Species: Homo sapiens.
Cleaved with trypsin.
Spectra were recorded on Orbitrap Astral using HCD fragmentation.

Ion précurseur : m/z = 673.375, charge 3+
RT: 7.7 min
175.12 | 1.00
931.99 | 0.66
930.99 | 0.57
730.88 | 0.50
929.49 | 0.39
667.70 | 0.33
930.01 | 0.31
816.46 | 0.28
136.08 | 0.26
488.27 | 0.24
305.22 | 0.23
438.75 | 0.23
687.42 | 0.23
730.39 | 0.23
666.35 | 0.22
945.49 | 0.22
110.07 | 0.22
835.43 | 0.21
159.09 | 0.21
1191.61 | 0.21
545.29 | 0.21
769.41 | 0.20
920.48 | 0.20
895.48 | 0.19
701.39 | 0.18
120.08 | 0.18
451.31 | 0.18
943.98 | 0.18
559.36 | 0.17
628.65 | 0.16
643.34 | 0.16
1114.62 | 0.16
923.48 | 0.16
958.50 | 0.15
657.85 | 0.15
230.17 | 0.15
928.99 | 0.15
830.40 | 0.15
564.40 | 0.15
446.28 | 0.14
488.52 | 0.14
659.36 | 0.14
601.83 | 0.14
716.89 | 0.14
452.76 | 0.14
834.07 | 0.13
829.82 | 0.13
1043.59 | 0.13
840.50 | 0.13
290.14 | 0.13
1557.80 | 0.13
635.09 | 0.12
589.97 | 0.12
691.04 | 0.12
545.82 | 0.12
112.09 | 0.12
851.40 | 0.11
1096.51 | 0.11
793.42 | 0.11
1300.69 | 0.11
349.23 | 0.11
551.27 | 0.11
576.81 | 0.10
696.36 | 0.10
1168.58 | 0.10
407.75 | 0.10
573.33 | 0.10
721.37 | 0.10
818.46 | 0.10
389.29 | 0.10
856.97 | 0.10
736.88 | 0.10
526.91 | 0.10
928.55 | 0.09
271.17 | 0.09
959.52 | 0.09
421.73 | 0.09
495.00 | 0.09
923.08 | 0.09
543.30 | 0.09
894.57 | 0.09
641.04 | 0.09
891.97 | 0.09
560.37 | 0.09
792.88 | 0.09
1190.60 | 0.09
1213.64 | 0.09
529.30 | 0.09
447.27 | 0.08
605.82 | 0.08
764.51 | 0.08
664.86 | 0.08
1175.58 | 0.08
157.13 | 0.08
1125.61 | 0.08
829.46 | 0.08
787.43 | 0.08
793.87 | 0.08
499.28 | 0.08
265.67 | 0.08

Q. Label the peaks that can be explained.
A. 112.09 [imm R-NH3], 159.09 [imm W], 175.12 [y1], 271.17 [y2-NH3], 446.28 [y4], 452.76 [b4^2+], 488.27 [b5^2+], 545.29 [b6^2+], 559.36 [y5], 573.33 [b2-NH3], 601.83 [b7^2+], 657.85 [b8-NH3^2+], 666.35 [b8^2+], 667.70 [p-NH3^3+], 687.42 [y6], 701.39 [b3-NH3], 721.37 [b9-H2O^2+], 730.39 [b9^2+], 816.46 [y7], 856.97 [b12-H2O^2+], 958.50 [b5-NH3], 1043.59 [y9], 1114.62 [y10], 1300.69 [y11], 1557.80 [y13]

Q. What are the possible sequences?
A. [+304.2071]-REQWANLEQLSAIR (high)

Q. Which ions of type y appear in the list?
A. y1, y4, y5, y6, y7, y9, y10, y11 and y13.

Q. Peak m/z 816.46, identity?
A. The ion y7 gives the peak at m/z 816.46; it corresponds to the last 7 residues (EQLSAIR), charge 1+.

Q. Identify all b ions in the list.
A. b4, b5, b6, b7, b8 and b9.